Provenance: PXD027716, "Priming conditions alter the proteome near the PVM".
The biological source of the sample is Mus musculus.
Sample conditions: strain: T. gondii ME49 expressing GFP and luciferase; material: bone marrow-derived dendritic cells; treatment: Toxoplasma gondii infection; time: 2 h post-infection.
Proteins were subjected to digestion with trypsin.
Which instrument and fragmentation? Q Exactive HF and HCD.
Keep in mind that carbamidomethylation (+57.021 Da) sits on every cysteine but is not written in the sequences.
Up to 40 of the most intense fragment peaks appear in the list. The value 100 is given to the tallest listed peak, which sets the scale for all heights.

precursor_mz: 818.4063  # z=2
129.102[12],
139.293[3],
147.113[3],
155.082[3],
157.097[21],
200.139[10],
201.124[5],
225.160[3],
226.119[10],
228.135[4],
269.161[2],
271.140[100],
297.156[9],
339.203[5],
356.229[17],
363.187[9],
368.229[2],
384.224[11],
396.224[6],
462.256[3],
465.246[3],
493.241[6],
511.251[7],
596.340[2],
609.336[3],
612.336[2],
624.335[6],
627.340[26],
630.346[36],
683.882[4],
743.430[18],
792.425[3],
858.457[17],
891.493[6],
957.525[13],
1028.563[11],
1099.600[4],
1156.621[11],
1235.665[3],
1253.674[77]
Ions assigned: 147.113 = y(1) +K, 129.102 = y(1)-18, 157.097 = a(2)
Leading candidate: PSGSLELECLQQFK
Match probability: 35%
Also possible: none of these (confidence 65%)
Precursor neutral mass: 1634.798 Da